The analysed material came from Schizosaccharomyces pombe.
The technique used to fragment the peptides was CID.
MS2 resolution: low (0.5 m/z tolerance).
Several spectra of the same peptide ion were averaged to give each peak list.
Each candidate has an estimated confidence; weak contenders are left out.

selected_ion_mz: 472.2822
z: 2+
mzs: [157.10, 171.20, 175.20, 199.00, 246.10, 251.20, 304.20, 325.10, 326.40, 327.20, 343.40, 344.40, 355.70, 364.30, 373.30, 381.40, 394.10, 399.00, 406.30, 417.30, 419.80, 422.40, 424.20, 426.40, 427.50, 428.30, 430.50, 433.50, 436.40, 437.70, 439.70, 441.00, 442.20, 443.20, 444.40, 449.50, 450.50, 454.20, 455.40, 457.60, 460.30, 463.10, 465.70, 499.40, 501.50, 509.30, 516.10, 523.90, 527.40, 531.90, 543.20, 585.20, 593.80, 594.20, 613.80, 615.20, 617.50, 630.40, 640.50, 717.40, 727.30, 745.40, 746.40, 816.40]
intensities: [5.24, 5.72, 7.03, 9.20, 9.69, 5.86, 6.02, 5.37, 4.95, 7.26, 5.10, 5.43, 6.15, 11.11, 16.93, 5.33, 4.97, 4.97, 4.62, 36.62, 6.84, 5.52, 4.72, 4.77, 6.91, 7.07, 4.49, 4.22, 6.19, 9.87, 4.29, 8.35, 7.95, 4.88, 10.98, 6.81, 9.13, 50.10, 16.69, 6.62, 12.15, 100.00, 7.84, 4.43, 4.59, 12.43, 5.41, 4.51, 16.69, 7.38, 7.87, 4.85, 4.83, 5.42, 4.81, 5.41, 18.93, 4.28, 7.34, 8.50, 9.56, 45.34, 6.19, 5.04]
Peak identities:
171.20,a2
175.20,y1
199.00,b2
304.20,y2
327.20,b3
364.30,y6-H2O^2
373.30,y6^2
417.30,y3
428.30,b4
463.10,precursor-H2O^2
509.30,b5-H2O
527.40,b5
617.50,y5
640.50,b6
745.40,y6
746.40,y6 M+1
Likeliest peptide: VVQTVLER [99%]
Modifications: none
Formula: C41H74N12O13
Theoretical neutral mass: 942.5498 Da
Explained intensity: 47%
Protein's organism: Schizosaccharomyces pombe